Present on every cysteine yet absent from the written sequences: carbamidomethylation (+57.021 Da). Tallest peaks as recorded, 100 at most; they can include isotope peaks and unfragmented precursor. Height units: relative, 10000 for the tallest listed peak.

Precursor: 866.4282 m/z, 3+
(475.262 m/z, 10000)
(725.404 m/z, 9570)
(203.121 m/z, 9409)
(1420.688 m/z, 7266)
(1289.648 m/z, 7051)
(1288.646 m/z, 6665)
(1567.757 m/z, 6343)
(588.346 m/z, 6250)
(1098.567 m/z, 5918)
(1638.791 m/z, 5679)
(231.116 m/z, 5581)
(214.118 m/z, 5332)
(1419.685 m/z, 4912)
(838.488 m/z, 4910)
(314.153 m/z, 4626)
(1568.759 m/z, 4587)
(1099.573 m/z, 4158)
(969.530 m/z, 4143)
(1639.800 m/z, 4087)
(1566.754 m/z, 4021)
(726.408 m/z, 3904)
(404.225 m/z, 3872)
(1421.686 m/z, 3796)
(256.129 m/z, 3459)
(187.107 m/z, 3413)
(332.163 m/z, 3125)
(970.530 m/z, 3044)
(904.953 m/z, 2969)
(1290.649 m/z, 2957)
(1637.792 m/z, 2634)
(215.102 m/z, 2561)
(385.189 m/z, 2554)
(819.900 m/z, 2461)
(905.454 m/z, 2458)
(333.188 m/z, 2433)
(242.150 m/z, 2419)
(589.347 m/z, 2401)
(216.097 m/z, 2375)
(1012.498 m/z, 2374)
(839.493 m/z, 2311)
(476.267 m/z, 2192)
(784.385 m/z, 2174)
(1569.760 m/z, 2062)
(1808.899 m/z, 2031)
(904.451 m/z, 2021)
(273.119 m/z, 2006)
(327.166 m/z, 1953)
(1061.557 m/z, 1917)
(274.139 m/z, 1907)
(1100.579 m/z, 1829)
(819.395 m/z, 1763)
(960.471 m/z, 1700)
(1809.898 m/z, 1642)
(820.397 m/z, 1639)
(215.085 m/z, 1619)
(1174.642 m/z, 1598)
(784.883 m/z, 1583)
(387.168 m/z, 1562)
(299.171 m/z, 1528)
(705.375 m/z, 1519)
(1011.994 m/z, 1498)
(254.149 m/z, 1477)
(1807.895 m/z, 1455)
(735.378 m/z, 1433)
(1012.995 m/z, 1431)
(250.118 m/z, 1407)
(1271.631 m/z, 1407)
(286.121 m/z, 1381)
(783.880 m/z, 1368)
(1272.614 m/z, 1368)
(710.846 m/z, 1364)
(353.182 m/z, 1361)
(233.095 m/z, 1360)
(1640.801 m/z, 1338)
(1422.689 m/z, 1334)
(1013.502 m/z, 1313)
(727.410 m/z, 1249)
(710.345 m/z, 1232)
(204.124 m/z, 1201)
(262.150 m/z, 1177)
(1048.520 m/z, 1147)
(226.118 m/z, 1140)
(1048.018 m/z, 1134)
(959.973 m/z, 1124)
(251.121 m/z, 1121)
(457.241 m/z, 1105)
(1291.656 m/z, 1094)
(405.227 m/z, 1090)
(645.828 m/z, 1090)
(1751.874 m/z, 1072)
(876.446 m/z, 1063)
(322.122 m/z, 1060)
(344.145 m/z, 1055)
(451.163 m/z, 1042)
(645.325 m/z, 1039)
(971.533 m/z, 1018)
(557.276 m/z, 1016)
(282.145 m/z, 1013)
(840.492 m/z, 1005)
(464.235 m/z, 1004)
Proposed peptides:
1. VMTATASQGLAFMW[Trp->Kynurenin]EMLHIAAASR, 90%
Formula: C113H181N31O33S3; Calculated mass: 2596.2600 Da; Precursor error: +1.1 ppm; Bonds covered: 17 of 23; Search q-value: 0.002; Protein: Pyruvate synthase subunit PorA (Pyruvate oxidoreductasealpha chain) (POR) (Pyruvic-ferredoxin oxidoreductase subunit alpha) (COPRO5265_1197, B5Y9Q8); Residues: 74-97; Species: Coprothermobacter proteolyticus; Residues the ladder does not order: V1-M2, A4-A6, S7-Q8, G9-L10, S23-R24
Labelled peaks:
203.121: a2
204.124: a2 13C
214.118: internal AAA
215.085: internal MT-H2O
216.097: internal SQ
231.116: b2
233.095: internal MT
242.150: internal GLA
256.129: internal TAT-H2O
262.150: y2
273.119: internal SQG
274.139: internal TAT
299.171: internal QGL
314.153: b3-H2O
322.122: internal MW[Trp->Kynurenin]
332.163: b3
333.188: y3
385.189: b4-H2O
404.225: y4
405.227: y4 13C
451.163: internal MW[Trp->Kynurenin]E
475.262: y5
476.267: y5 13C
557.276: b6-H2O
588.346: y6
589.347: y6 13C
710.345: y12^2
710.846: y12^2 13C
725.404: y7
726.408: y7 13C
727.410: y7 13C2
783.880: y13^2
784.385: y13^2 13C
784.883: y13^2 13C2
819.395: y14^2
819.900: y14^2 13C
820.397: y14^2 13C2
838.488: y8
839.493: y8 13C
840.492: y8 13C2
904.451: y16^2
904.953: y16^2 13C
905.454: y16^2 13C2
959.973: y17-NH3^2
960.471: b10
969.530: y9
970.530: y9 13C
971.533: y9 13C2
1011.994: y18^2
1012.498: y18^2 13C
1012.995: y18^2 13C2
1013.502: y18^2 13C3
1098.567: y10
1099.573: y10 13C
1100.579: y10 13C2
1288.646: y11
1289.648: y11 13C
1290.649: y11 13C2
1291.656: y11 13C3
1419.685: y12
1420.688: y12 13C
1421.686: y12 13C2
1422.689: y12 13C3
1566.754: y13
1567.757: y13 13C
1568.759: y13 13C2
1569.760: y13 13C3
1637.792: y14
1807.895: y16
1808.899: y16 13C
1809.898: y16 13C2

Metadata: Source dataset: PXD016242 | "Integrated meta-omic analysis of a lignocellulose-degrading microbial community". The sample: organism: SEM1b microbial consortium (Ruminiclostridium thermocellum, Coprothermobacter proteolyticus, Methanothermobacter thermautotrophicus and others); material: cells from culture; medium: spruce cellulose medium; time: 13 h. enzyme=trypsin. Data were collected with HCD fragmentation on Q Exactive.